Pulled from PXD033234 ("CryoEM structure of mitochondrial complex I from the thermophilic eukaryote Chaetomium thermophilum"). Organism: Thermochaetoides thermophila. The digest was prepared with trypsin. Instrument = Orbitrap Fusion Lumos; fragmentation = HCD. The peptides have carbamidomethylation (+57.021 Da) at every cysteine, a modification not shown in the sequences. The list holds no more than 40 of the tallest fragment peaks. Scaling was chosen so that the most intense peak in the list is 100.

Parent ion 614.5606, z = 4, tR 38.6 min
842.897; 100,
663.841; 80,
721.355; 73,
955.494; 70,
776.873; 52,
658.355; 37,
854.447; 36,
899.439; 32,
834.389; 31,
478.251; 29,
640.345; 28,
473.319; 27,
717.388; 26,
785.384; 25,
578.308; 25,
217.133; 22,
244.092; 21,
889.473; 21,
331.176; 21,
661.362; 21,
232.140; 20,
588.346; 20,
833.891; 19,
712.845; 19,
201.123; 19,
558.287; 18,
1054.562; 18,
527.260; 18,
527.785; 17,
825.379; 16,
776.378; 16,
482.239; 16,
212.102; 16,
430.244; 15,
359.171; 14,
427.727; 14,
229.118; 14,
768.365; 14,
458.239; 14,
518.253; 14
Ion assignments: 842.897 (y15++), 663.841 (y12++), 721.355 (y13++), 955.494 (y8), 776.873 (y14-NH3++), 658.355 (b7), 854.447 (y7), 899.439 (y16++), 834.389 (y15-NH3++), 478.251 (y8++), 640.345 (b7-H2O), 473.319 (y4), 717.388 (y6), 785.384 (y14++), 578.308 (y10++), 244.092 (DQ internal), 232.140 (y2), 588.346 (y5), 833.891 (y15-H2O++), 712.845 (y13-NH3++), 201.123 (SL internal), 1054.562 (y9), 527.260 (b6-H2O), 527.785 (y9++), 776.378 (y14-H2O++), 212.102 (GGP internal), 430.244 (a5), 359.171 (GGPF internal), 427.727 (y7++), 229.118 (ID internal), 458.239 (b5)
Best match: VGGPFSLIDQN[Deamidated]GNTVTHEDLKGR, probability 98%
Modifications: deamidation on N11
Monoisotopic mass: 2454.2139 Da
Error: -0.3 ppm
Cleavages seen: 14 of 22
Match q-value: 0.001
Observed mass: 2454.213 Da
Order not fixed by the main ion series: V1-F5, S6-L7, G12-N13, L20-K21, G22-R23